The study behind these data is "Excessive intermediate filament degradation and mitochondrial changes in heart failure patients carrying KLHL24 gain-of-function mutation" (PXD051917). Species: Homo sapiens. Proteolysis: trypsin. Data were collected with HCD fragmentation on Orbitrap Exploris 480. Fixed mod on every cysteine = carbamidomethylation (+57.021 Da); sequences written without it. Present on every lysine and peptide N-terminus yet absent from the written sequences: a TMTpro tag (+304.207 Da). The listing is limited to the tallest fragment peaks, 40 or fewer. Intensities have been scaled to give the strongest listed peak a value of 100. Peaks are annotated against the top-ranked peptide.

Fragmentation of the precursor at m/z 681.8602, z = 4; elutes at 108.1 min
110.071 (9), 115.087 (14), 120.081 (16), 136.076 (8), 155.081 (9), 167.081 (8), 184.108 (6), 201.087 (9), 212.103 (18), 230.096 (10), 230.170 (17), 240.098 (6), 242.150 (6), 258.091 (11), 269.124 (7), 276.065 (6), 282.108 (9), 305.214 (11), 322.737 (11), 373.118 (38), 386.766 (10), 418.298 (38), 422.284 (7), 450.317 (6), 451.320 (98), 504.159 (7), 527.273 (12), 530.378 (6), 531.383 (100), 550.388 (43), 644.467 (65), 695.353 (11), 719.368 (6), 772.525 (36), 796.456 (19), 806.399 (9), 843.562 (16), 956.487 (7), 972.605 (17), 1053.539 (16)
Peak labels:
ion	m/z
int GP	155.081
int PN-CO	184.108
int AE	201.087
int PN	212.103
int PC-CO	230.096
int IQ	242.150
int PC	258.091
int GPN	269.124
int CD	276.065
tag ion	305.214
int PCD	373.118
b1	418.298
y1	451.320
int PCDM	504.159
y6++	527.273
b2	531.383
y2	550.388
b3	644.467
b4	772.525
y4	796.456
b5	843.562
y5	956.487
b6	972.605
y6	1053.539
Peptide candidates:
#1 LLIQAEQTSDGPNPCDMVK, 0.99
PTMs: only the fixed ones
Cleavages seen: 11 of 18
Species: Homo sapiens
Neutral mass: 2723.412 Da
Residues whose order the peaks leave open: Q7-N13, D16-M17